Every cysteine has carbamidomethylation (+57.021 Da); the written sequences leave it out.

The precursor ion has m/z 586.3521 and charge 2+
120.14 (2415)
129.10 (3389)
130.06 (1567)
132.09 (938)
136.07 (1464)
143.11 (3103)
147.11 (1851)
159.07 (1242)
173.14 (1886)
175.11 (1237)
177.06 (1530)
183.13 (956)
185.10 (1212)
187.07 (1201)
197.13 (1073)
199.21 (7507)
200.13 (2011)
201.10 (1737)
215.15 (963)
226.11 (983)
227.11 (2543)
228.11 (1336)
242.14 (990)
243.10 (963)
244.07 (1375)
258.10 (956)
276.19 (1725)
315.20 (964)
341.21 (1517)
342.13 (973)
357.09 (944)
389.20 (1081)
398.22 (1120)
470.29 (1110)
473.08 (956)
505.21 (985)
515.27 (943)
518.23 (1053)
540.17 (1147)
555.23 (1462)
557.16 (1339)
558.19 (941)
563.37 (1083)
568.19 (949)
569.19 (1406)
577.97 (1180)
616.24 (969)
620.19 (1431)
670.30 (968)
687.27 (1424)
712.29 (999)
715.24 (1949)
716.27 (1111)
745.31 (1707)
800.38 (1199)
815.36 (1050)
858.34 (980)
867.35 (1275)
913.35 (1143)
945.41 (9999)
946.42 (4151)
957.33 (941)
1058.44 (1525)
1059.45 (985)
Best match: IISLNLEIEK
Est. probability: 99%
Other contenders: nothing close
Mods: none
Elemental formula: C53H94N12O17
Theoretical neutral mass: 1170.6860 Da
Bond coverage: 8 of 9
Source protein: Uncharacterized protein (A0A913WWD4)
Protein positions: 895-904
Species: Exaiptasia diaphana
What each peak is:
120.14 (2415) = unknown
129.10 (3389) = y1-H2O
130.06 (1567) = unknown
132.09 (938) = unknown
136.07 (1464) = unknown
143.11 (3103) = unknown
147.11 (1851) = y1
159.07 (1242) = unknown
173.14 (1886) = unknown
175.11 (1237) = unknown
177.06 (1530) = unknown
183.13 (956) = unknown
185.10 (1212) = unknown
187.07 (1201) = unknown
197.13 (1073) = unknown
199.21 (7507) = a2
200.13 (2011) = unknown
201.10 (1737) = unknown
215.15 (963) = unknown
226.11 (983) = unknown
227.11 (2543) = b2
228.11 (1336) = unknown
242.14 (990) = unknown
243.10 (963) = unknown
244.07 (1375) = unknown
258.10 (956) = y2-H2O
276.19 (1725) = y2
315.20 (964) = unknown
341.21 (1517) = unknown
342.13 (973) = unknown
357.09 (944) = unknown
389.20 (1081) = y3
398.22 (1120) = unknown
470.29 (1110) = unknown
473.08 (956) = unknown
505.21 (985) = unknown
515.27 (943) = unknown
518.23 (1053) = y4
540.17 (1147) = unknown
555.23 (1462) = unknown
557.16 (1339) = unknown
558.19 (941) = unknown
563.37 (1083) = unknown
568.19 (949) = unknown
569.19 (1406) = unknown
577.97 (1180) = unknown
616.24 (969) = unknown
620.19 (1431) = unknown
670.30 (968) = unknown
687.27 (1424) = unknown
712.29 (999) = unknown
715.24 (1949) = unknown
716.27 (1111) = unknown
745.31 (1707) = y6
800.38 (1199) = unknown
815.36 (1050) = unknown
858.34 (980) = y7
867.35 (1275) = unknown
913.35 (1143) = unknown
945.41 (9999) = y8
946.42 (4151) = y8 M+1
957.33 (941) = unknown
1058.44 (1525) = y9
1059.45 (985) = y9 M+1

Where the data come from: Sample: Exaiptasia diaphana. Protein digestion was performed with trypsin. Setup: Orbitrap Fusion Lumos, HCD. MS2 resolution: low (0.5 m/z tolerance).